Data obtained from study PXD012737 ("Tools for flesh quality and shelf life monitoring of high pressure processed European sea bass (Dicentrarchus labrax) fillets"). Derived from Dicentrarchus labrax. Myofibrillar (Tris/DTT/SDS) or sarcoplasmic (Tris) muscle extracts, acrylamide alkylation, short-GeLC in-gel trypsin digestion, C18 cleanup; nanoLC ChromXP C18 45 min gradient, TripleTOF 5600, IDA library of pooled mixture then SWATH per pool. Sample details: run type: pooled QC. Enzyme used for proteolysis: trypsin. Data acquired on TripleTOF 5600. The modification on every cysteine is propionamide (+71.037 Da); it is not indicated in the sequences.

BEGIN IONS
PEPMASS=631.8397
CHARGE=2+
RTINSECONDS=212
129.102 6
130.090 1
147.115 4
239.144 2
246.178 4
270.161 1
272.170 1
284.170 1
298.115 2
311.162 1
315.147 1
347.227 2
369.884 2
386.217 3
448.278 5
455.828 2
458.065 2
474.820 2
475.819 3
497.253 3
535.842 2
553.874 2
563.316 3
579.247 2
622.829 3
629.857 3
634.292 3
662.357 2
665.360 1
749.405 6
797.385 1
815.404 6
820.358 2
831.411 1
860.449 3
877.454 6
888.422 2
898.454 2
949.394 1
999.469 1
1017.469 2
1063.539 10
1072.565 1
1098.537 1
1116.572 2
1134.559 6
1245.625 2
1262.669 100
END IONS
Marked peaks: 147.115 -> y1 | 246.178 -> y2 | 347.227 -> y3 | 448.278 -> y4 | 749.405 -> y7 | 877.454 -> y8 | 1063.539 -> y9 | 1134.559 -> y10 | 386.217 -> b3 | 815.404 -> b7 | 1116.572 -> b10 | 129.102 -> y1-18 | 860.449 -> y8-17 | 497.253 -> b4-17 | 797.385 -> b7-18 | 898.454 -> b8-18 | 1098.537 -> b10-18 | 622.829 -> precursor-18^2 | 1262.669 -> precursor
First choice: KAWQSVDTTVK
Match confidence: 99%
Modified residues: none
Chemical formula: C56H91N15O18
Theoretical neutral mass: 1261.6667 Da
Precursor error: -1.4 ppm
Share of listed intensity explained: 77%
Protein's organism: Dicentrarchus labrax
Order not fixed by the main ion series: S5-D7